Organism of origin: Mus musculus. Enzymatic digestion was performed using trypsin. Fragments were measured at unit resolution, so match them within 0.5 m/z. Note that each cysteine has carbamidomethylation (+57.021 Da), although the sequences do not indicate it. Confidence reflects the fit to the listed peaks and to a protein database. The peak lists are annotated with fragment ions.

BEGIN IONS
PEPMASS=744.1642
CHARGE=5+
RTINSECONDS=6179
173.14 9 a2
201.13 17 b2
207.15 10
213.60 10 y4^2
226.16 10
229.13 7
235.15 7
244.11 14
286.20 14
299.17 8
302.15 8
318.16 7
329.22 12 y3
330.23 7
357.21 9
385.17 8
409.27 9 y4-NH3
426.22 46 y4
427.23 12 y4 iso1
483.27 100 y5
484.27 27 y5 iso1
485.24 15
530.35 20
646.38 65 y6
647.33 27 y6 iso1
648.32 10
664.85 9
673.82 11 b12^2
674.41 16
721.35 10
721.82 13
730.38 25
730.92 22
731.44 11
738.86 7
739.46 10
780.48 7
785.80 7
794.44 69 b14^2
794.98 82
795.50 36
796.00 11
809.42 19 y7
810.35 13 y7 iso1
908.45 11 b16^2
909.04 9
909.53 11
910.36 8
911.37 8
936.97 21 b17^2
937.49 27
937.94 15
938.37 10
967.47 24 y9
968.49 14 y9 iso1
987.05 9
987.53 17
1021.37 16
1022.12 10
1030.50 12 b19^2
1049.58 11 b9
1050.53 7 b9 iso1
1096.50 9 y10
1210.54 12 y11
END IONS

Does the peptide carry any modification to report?
None to report.

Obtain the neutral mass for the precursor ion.
In daltons, 3715.785, from (m/z − 1.00728) × 5.

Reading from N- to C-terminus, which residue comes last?
R (arginine).

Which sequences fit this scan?
- VTFHNKGQHPLSIQPMGVSFTAENEGTYYGPPGR, secure

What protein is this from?
Ceruloplasmin (Cp, Q61147), residues 462 to 495.